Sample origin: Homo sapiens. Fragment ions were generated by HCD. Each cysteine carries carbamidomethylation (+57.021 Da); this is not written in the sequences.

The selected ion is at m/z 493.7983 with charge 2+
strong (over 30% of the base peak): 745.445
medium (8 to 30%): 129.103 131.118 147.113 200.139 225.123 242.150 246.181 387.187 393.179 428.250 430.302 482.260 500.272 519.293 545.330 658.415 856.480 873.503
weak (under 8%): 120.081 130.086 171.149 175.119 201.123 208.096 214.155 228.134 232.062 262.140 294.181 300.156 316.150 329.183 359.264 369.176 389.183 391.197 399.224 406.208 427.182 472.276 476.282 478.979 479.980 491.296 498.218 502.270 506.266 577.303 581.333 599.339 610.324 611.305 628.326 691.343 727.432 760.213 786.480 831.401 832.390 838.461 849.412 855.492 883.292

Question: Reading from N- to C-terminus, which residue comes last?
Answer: Lysine (K).

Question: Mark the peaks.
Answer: 147.113 -> y1 +K | 246.181 -> y2 +V | 359.264 -> y3 +L | 430.302 -> y4 +A | 545.330 -> y5 +D | 658.415 -> y6 +L | 745.445 -> y7 +S | 873.503 -> y8 +Q | 242.150 -> b2 +IQ | 329.183 -> b3 +S | 628.326 -> b6 +LDA | 129.103 -> y1-H2O | 130.086 -> y1-NH3 | 727.432 -> y7-H2O | 855.492 -> y8-H2O | 856.480 -> y8-NH3 | 428.250 -> y8-H2O^2 | 225.123 -> b2-NH3 | 610.324 -> b6-H2O | 611.305 -> b6-NH3 | 214.155 -> a2 | 201.123 -> int SL | 300.156 -> int LDA | 316.150 -> int SLD | 387.187 -> int SLDA | 399.224 -> int DALV

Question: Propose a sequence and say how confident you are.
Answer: IQSLDALVK
Est. probability: 99%

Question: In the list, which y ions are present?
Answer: y1, y2, y3, y4, y5, y6, y7 and y8.